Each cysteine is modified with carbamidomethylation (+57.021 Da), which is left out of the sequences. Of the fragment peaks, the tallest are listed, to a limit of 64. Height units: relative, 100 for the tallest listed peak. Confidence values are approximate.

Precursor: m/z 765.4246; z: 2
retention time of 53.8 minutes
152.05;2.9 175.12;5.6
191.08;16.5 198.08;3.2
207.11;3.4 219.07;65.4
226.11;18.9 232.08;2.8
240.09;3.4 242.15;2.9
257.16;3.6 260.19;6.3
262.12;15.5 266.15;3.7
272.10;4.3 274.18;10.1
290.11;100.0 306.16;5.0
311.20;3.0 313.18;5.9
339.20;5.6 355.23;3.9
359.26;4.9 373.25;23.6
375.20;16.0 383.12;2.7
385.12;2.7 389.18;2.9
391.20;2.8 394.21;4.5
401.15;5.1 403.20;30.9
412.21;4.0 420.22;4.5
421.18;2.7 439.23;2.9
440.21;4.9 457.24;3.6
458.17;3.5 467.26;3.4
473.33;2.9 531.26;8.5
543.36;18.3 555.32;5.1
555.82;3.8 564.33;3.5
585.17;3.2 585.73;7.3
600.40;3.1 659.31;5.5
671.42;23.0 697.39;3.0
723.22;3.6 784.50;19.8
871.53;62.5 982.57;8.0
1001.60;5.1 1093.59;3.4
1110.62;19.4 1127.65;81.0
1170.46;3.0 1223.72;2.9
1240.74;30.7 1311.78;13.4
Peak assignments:
b3 290.11
y10 1127.65
y8 871.53
b4 403.20
y11 1240.74
y3 373.25
y6 671.42
y7 784.50
y10-NH3 1110.62
y5 543.36
a4 375.20
a3 262.12
y12 1311.78
y2 274.18
b5 531.26
y9-NH3 982.57
internal-AIQ 313.18
b4-CH4SO 339.20
b6 659.31
y10-H2O++ 555.32
b3-H2O 272.10
y10-NH3++ 555.82
internal-IQQS 457.24
y10++ 564.33
b5-CH4SO 467.26
b11-CH4SO 1093.59
y11-NH3 1223.72
Possible sequences:
#1 M[+15.9949]AAIQQSLQAVVVR [0.99]
PTMs: oxidation on M1
Calculated mass: 1528.8395 Da
Matched intensity: 70%
Bond coverage: 10 of 13
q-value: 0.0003
Neutral mass: 1528.835 Da

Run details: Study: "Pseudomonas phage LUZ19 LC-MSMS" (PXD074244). Species of origin: Pseudomonas phage LUZ19. Proteins were digested with trypsin. The measurements were made on impact II.